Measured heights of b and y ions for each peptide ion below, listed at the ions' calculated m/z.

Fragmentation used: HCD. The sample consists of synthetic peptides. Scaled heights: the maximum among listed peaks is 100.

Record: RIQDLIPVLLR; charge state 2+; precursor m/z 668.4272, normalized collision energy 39
175.119	100	y1
270.192	4	b2
288.203	8	y2
313.685	2	b5^2
370.227	5	b6^2
398.251	7	b3
401.287	5	y3
418.753	8	b7^2
500.355	1	y4
513.278	96	b4
597.408	44	y5
626.362	38	b5
710.492	16	y6
739.446	85	b6
823.576	91	y7
836.499	3	b7
935.567	41	b8
938.603	17	y8
1048.651	35	b9
1066.662	34	y9
1161.735	14	b10
1179.746	28	y10

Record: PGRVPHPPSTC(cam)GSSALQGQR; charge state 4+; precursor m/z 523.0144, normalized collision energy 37
155.081	13	b2
175.119	23	y1
303.178	5	y2
311.183	6	b3
322.685	10	b6^2
360.199	79	y3
371.211	10	b7^2
396.198	6	b11^3
463.254	10	b9^2
488.258	100	y4
513.778	15	b10^2
593.793	10	b11^2
601.342	48	y5
622.304	32	b12^2
644.363	81	b6
665.820	12	b13^2
672.379	17	y6
709.336	26	b14^2
741.415	6	b7
744.854	25	b15^2
759.411	12	y7

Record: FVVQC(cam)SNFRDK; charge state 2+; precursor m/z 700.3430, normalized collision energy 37
147.113	11	y1
247.144	100	b2
262.140	4	y2
346.213	7	b3
418.241	9	y3
463.711	7	y7^2
527.740	6	y8^2
565.309	9	y4
577.275	8	y9^2
627.290	3	b10^2
634.302	3	b5
679.352	12	y5
766.384	35	y6
926.415	91	y7
1054.474	68	y8
1153.542	67	y9
1252.610	4	y10

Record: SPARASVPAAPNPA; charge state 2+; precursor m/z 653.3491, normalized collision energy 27
187.108	76	y2
301.151	4	y3
398.203	48	y4
419.233	3	b9^2
454.751	8	b10^2
469.241	7	y5
483.267	1	b5
503.277	5	b11^2
560.299	4	b12^2
570.299	2	b6
608.825	8	b13^2
637.330	27	y7
669.368	37	b7
736.399	1	y8
837.458	10	b9
908.495	100	b10
1119.591	52	b12

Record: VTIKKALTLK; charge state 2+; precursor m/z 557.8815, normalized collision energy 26
147.113	83	y1
201.123	58	b2
260.197	26	y2
361.245	20	y3
401.281	9	y7^2
457.823	100	y8^2
508.347	87	y9^2
545.366	35	y5
570.397	9	b5
641.434	9	b6
673.461	79	y6
754.519	18	b7
801.556	99	y7
855.566	20	b8
914.640	53	y8

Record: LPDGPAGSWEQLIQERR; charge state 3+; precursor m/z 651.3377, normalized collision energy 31
166.114	10	y2^2
175.119	5	y1
211.144	9	b2
294.664	1	y4^2
326.171	7	b3
331.220	4	y2
351.206	1	y5^2
383.193	6	b4
407.748	1	y6^2
471.778	4	y7^2
536.299	1	y8^2
551.282	1	b6
588.321	1	y4
608.304	18	b7
629.339	5	y9^2
672.855	7	y10^2
701.365	28	y11^2
736.884	14	y12^2
785.410	39	y13^2
813.921	100	y14^2
871.434	89	y15^2
881.415	1	b9
889.447	1	b16^2
919.961	28	y16^2
942.548	1	y7
1010.458	1	b10
1138.516	1	b11
1251.600	1	b12